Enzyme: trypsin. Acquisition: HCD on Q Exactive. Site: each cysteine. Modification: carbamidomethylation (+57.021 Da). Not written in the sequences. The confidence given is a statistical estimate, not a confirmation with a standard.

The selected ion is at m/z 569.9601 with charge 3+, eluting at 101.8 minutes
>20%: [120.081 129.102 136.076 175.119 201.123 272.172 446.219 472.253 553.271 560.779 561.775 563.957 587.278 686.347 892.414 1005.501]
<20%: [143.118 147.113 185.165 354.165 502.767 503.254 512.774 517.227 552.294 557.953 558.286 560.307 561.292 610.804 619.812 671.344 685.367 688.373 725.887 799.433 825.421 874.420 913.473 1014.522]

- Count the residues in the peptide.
  15 residues in total.

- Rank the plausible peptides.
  {"QELVSHTNLVDAEPR": "99%"}

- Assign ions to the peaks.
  {"587.278": "y5", "272.172": "y2", "686.347": "y6", "472.253": "y4", "563.957": "precursor-H2O(3+)", "892.414": "b8-NH3", "175.119": "y1", "446.219": "b8-H2O(2+)", "1005.501": "b9-NH3", "913.473": "y8", "552.294": "b10-H2O(2+)", "725.887": "y13(2+)", "799.433": "y7", "610.804": "y11-H2O(2+)", "503.254": "b9-NH3(2+)", "1014.522": "y9", "354.165": "b3-NH3", "619.812": "y11(2+)"}

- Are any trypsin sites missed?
  Count: 0.

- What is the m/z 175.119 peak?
  m/z 175.119 is y1: the last residue (R), charge 1+.